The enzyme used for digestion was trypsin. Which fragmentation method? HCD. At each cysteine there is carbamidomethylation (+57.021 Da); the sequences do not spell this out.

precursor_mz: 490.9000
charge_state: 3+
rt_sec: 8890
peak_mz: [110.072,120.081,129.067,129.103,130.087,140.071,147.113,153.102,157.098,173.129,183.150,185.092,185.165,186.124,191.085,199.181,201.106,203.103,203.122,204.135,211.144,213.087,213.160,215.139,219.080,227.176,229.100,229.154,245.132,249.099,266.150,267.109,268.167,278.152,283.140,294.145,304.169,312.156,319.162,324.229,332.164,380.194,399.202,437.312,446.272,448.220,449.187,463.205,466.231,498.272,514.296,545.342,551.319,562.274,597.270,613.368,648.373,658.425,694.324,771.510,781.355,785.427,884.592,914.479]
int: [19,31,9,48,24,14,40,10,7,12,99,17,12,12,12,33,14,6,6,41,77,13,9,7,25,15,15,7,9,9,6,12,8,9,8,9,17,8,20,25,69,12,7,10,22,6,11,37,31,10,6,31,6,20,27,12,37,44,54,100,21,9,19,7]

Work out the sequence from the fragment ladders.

Neutral mass 1469.678 Da (precursor m/z 490.9000, 3+).

y ladder, starting at 19.018 for water plus a proton, read from the C-terminus:
y1 147.113: +128.095 = K
y2 204.135: +57.022 = G
y3 319.162: +115.027 = D
y4 466.231: +147.069 = F
y5 597.270: +131.039 = M
y6 694.324: +97.054 = P
y7 781.355: +87.031 = S
Taking the last y ion from MH+ leaves 689.33 = unidentified residues

b ladder as read from the N-terminus, with a proton (1.007) as the base:
b2 219.080: +218.073 = a gap, perhaps A + M(+15.99), or M + S
b3 332.164: +113.084 = L/I
b4 463.205: +131.041 = M
b5 562.274: +99.069 = V

Between the cleavages of b 562.274 and y 781.355, by the precursor mass: 128.06 = Q

Putting the steps together: <218.073>LMVQSPMFDGK. This is not a full sequence. Mass does not tell L from I, so L stands for either.

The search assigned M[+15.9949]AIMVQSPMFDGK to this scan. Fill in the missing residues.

- M[+15.9949]A: calculated 218.073, observed 218.073
Total: 1469.672 Da calculated, 1469.678 Da from the precursor.

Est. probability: 99%
What each peak is:
m/z 147.113: y1
m/z 204.135: y2
m/z 319.162: y3
m/z 466.231: y4
m/z 597.270: y5
m/z 694.324: y6
m/z 781.355: y7
m/z 219.080: b2
m/z 332.164: b3
m/z 463.205: b4
m/z 562.274: b5
m/z 129.103: y1-H2O
m/z 130.087: y1-NH3
m/z 186.124: y2-H2O
m/z 448.220: y4-H2O
m/z 268.167: b3-CH4SO
m/z 498.272: b5-CH4SO
m/z 191.085: a2
m/z 304.169: a3
m/z 120.081: F immonium